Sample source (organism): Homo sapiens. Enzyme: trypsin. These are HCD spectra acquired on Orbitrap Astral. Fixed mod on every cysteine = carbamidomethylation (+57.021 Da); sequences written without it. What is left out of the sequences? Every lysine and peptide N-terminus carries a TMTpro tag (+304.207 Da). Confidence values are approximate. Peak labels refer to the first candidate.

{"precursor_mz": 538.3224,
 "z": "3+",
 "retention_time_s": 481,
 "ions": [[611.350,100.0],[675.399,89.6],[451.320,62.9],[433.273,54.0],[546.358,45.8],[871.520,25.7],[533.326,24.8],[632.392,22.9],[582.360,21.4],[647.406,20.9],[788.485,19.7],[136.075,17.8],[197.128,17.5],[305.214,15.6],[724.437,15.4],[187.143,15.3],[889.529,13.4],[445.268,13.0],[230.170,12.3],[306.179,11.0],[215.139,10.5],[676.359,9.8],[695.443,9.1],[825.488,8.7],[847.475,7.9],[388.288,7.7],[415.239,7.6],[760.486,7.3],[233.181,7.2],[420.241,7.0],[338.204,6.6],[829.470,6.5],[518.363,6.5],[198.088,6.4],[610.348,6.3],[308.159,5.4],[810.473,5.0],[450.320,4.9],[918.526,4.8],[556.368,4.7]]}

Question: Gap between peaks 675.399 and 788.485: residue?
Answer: The difference is 113.086, which corresponds to leucine or isoleucine (L/I), residue mass 113.084.

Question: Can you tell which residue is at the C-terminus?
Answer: K, lysine.

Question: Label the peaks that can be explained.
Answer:
m/z 451.320: y1
m/z 611.350: y2
m/z 306.179: y2²⁺
m/z 724.437: y3
m/z 825.488: y4
m/z 433.273: b1
m/z 546.358: b2
m/z 675.399: b3
m/z 788.485: b4
m/z 889.529: b5
m/z 871.520: b5-H2O
m/z 518.363: a2
m/z 647.406: a3
m/z 760.486: a4
m/z 187.143: int(IT-CO)
m/z 197.128: int(IT-H2O)
m/z 215.139: int(IT)
m/z 305.214: cleaved tag

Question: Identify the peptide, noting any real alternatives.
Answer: QIEITICK
Assignment confidence: 99%

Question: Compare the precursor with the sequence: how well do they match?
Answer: The calculated m/z comes out at 538.3244, for an error of -3.8 ppm.

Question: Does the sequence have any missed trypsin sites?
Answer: None present.

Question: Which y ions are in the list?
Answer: y1, y2, y3 and y4.